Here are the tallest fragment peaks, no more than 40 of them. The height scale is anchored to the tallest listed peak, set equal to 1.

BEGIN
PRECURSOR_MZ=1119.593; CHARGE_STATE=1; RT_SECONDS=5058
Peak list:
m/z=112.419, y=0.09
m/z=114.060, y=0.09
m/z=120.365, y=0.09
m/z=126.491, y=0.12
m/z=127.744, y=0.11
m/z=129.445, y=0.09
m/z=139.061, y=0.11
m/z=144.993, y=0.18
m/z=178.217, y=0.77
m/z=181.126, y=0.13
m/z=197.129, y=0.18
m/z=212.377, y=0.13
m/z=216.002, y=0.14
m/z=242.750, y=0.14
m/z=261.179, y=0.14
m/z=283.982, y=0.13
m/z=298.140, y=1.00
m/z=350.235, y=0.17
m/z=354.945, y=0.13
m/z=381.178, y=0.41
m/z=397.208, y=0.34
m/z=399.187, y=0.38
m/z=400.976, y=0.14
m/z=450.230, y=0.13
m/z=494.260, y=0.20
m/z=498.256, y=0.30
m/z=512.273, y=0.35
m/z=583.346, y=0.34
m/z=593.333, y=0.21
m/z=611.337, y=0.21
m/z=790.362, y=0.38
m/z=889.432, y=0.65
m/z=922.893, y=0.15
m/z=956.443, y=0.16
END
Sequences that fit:
1) VPAETLYDVL: 0.99
Chemical formula: C52H82N10O17
Share of listed intensity explained: 48%
Protein match: START domain-containing protein 10 (STARD10, Q9Y365)
Observed mass: 1118.586 Da
Order not fixed by the main ion series: V1-P2, A3-E4, Y7-D8, V9-L10
Ion assignments: b2 = 197.129; internal PAE = 298.140; b4 = 397.208; internal PAET = 399.187; b5 = 498.256; internal PAETL = 512.273; a6 = 583.346; b6-H2O = 593.333; b6 = 611.337; b8 = 889.432

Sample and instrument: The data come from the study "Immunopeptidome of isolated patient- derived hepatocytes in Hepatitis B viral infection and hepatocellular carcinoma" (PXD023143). The origin of the sample is Homo sapiens. Sample details: extract: HLA-I bound peptides (immunoprecipitation). Digestion: none; peptides measured without protease treatment. Spectra from Orbitrap Fusion Lumos, fragmentation method HCD.